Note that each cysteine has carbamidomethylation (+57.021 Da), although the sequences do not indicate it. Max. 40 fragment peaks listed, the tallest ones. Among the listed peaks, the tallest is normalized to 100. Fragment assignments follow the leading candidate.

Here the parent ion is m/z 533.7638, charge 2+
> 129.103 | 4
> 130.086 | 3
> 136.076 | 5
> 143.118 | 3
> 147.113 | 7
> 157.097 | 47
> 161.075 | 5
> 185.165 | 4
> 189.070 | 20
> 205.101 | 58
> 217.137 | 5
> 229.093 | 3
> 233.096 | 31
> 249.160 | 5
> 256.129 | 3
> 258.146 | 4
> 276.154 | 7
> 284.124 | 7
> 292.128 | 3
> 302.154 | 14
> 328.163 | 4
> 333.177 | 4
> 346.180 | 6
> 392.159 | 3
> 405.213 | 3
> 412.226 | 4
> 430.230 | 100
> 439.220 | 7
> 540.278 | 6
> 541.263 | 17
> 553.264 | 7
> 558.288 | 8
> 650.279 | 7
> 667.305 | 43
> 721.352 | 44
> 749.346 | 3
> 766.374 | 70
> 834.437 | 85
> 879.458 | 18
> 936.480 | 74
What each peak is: 430.230 is y4, 834.437 is y7, 205.101 is a2, 721.352 is y6, 233.096 is b2, 541.263 is y5-NH3, 558.288 is y5, 147.113 is y1, 276.154 is y2, 284.124 is int PGE, 540.278 is y5-H2O, 346.180 is b3, 136.076 is imm Y, 129.103 is y1-H2O, 258.146 is y2-H2O, 333.177 is y3, 292.128 is int YQ, 405.213 is int LYQ, 130.086 is y1-NH3
Rank 1: TMLYQPGEK
Estimated confidence: confident, 99%
Modifications: none
Elemental formula: C47H75N11O15S
Theoretical neutral mass: 1065.5165 Da
Backbone bonds with an ion: 7 of 8
Neutral mass: 1065.513 Da
Order taken from the database: T1-M2

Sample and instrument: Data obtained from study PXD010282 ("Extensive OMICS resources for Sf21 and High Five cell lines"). The study covers Spodoptera frugiperda and Trichoplusia ni. Sample conditions: strain: High Five; material: cells; extract: tryptic peptides, high pH reversed-phase prefractionated; method: MaxQuant Andromeda peak list, HCD FTMS. Protein cleavage by trypsin. The software merged each recognised isotope cluster into one peak at charge 1.